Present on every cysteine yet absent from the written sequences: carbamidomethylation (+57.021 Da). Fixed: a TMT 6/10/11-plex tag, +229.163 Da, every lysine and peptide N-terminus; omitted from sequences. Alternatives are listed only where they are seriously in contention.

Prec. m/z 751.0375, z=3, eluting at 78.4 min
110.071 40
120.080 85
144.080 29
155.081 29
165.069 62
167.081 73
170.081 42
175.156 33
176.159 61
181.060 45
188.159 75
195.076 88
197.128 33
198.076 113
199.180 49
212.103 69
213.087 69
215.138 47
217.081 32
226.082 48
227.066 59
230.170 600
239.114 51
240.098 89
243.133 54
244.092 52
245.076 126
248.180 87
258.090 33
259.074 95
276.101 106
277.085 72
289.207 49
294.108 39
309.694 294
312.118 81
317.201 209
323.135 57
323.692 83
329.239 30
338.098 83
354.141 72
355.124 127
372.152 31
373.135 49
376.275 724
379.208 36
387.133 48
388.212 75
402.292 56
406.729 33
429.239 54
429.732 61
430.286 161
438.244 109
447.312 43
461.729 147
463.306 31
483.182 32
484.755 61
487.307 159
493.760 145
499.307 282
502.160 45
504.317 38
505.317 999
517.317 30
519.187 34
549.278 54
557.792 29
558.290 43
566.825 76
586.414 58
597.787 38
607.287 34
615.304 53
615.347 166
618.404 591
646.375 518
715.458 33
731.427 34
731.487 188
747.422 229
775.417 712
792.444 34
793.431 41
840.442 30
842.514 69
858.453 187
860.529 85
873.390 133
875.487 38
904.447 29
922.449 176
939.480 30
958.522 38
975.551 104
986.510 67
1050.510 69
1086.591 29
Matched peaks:
376.28,y1
505.32,y2
618.40,y3
731.49,y4
860.53,y5
975.55,y6
317.20,b1
430.29,b2
873.39,b5
487.31,y2-H2O
842.51,y5-H2O
958.52,y6-NH3
1086.59,y7-NH3
499.31,b3-H3PO4
646.38,b4-H3PO4
775.42,b5-H3PO4
922.45,b6-H3PO4
1050.51,b7-H3PO4
289.21,a1
402.29,a2
215.14,int EL-CO
217.08,int DE-CO
227.07,int DE-H2O
243.13,int EL
244.09,int QD
245.08,int DE
259.07,int EM[Oxidation]-H2O
276.10,int M[Oxidation]Q
277.09,int EM[Oxidation]
355.12,int QDE-H2O
372.15,int QQD
373.14,int QDE
519.19,int M[Oxidation]QQD
120.08,immonium F
230.17,tag ion
Sequence: SLS[Phospho]FEM[Oxidation]QQDELIEK
Assignment confidence: very high, 99%
Mass error: +0.4 ppm
Bond coverage: 9 of 13
Protein match: Influenza virus NS1A-binding protein (IVNS1ABP, Q9Y6Y0)

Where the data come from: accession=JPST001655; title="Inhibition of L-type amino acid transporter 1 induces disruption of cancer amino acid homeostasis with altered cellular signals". Taxonomy: Homo sapiens. The sample: material: biliary tract cancer cells; strain: KKU-100; time: 30 min; extract: Fe(III)-IMAC phosphopeptide enrichment. Digestion: trypsin. Instrument of acquisition: Q Exactive.